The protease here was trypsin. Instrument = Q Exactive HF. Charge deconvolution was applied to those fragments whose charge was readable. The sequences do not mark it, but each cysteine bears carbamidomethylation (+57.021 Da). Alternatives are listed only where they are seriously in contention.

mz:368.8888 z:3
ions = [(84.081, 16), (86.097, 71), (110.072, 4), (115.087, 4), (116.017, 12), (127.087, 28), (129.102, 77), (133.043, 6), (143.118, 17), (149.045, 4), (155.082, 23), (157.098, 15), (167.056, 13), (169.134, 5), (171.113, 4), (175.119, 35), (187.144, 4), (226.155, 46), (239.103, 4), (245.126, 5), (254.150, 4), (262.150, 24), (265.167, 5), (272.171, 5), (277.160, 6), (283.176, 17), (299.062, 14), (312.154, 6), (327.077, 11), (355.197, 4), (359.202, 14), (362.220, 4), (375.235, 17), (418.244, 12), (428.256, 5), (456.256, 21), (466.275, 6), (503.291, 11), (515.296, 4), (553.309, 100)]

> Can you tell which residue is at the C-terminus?
Residue: arginine (R).

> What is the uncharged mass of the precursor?
The expression (m/z − 1.00728) × 3 evaluates to 1103.645 Da.

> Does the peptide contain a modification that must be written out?
No modification to report.

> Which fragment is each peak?
553.309 is y5, 129.102 is a2, 86.097 is imm. L/I, 226.155 is internal-PK, 175.119 is y1, 127.087 is internal-GP-28, 262.150 is y2, 155.082 is internal-GP, 456.256 is y4, 283.176 is internal-GPK, 143.118 is internal-GI-28, 84.081 is imm. K-17, 157.098 is b2, 359.202 is y3, 418.244 is y8^2, 503.291 is y10^2, 466.275 is y9-17^2, 277.160 is y5^2, 245.126 is y2-17, 171.113 is internal-GI

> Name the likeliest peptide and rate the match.
VGIGPKPPPSR, firm, 99%

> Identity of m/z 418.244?
The ion y8^2 accounts for m/z 418.244: the last 8 residues (GPKPPPSR), charge 2+.

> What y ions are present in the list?
y1, y2, y3, y4, y5, y8 and y10.

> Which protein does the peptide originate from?
Phosphotransferase (BJF96_g1963, A0AA44WN95), residues 2 to 12.

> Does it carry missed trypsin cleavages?
Count: 0.